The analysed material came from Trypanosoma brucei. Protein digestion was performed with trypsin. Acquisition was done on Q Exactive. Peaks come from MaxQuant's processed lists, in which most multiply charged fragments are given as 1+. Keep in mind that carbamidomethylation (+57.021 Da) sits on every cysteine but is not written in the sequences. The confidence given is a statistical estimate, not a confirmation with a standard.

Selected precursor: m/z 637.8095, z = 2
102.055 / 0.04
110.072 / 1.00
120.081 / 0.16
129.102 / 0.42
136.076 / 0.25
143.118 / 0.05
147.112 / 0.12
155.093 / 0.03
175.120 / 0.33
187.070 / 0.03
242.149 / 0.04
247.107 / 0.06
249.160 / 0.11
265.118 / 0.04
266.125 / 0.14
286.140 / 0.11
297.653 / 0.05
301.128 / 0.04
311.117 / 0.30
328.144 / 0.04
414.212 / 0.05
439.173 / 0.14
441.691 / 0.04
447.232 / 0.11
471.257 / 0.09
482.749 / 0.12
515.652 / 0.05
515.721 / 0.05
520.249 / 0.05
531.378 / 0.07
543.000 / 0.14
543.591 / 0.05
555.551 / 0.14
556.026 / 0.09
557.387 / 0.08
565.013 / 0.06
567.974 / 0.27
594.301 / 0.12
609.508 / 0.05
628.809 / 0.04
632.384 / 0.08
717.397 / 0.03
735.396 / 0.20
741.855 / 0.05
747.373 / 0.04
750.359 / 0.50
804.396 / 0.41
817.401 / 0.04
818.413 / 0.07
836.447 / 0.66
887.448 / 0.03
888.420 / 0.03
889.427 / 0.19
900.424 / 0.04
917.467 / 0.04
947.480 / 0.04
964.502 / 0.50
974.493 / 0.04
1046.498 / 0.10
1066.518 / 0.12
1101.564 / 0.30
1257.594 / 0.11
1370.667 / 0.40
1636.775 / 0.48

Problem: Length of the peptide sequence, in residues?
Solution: Number of residues: 11.

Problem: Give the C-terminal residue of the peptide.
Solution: R (arginine).

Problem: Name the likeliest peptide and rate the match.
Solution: (ac)-MHQTSATVTTR, highly likely, 95%

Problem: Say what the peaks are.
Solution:
* 110.072 = H immonium
* 175.120 = y1
* 311.117 = b2
* 439.173 = b3
* 482.749 = y9^2+
* 628.809 = precursor-18^2+
* 717.397 = y7-18
* 735.396 = y7
* 836.447 = y8
* 947.480 = y9-17
* 964.502 = y9
* 1101.564 = y10

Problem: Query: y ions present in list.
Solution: y1, y7, y8, y9 and y10.

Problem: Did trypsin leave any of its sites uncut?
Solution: It has none.

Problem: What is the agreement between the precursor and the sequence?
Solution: Using the theoretical m/z of 637.8115, one obtains an error of -3.2 ppm.

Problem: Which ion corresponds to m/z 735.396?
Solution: The signal at m/z 735.396 is annotated y7: the last 7 residues (SATVTTR), charge 1+.